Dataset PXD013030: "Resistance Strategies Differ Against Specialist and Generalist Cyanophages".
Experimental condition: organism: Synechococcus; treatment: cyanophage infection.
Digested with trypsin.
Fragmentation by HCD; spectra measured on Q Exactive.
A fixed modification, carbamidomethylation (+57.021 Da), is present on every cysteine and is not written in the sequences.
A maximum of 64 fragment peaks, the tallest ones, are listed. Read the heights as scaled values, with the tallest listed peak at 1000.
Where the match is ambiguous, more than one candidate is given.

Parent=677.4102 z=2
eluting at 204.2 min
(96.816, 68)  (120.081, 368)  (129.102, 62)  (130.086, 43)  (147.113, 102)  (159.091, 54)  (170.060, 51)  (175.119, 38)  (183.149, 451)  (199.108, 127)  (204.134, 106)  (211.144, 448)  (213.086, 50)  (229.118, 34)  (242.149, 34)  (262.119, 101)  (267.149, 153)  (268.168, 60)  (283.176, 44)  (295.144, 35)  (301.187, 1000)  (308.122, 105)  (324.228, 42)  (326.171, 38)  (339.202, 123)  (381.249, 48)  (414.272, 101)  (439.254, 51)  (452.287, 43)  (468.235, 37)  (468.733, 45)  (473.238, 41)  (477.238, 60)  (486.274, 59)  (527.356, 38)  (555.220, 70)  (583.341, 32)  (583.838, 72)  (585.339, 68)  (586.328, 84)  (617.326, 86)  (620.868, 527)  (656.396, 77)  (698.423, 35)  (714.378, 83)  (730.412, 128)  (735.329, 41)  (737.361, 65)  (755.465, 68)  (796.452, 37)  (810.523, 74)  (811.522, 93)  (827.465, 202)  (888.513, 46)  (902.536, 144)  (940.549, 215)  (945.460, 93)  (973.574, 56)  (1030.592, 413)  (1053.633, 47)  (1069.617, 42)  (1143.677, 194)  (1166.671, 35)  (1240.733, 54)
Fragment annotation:
147.113 y1 +K
204.134 y2 +G
301.187 y3 +P
414.272 y4 +L
527.356 y5 +I
656.396 y6 +E
755.465 y7 +V
902.536 y8 +F
973.574 y9 +A
1030.592 y10 +G
1143.677 y11 +I
1240.733 y12 +P
620.868 y12++
211.144 b2 +IP
324.228 b3 +I
381.249 b4 +G
452.287 b5 +A
698.423 b7 +FV
827.465 b8 +E
940.549 b9 +I
1053.633 b10 +L
129.102 y1-H2O
130.086 y1-NH3
283.176 y3-H2O
183.149 a2
229.118 internal-VE
242.149 internal-IGA
268.168 internal-PIG
339.202 internal-PIGA
486.274 internal-PIGAF
585.339 internal-PIGAFV
120.081 imm F
Call: IPIGAFVEILPGK
Estimated confidence: 99%
Mods: none
Elemental formula: C66H108N14O16
Cleavages seen: 12 of 12
Specificity: one end was not made by the enzyme
Order not fixed by the main ion series: none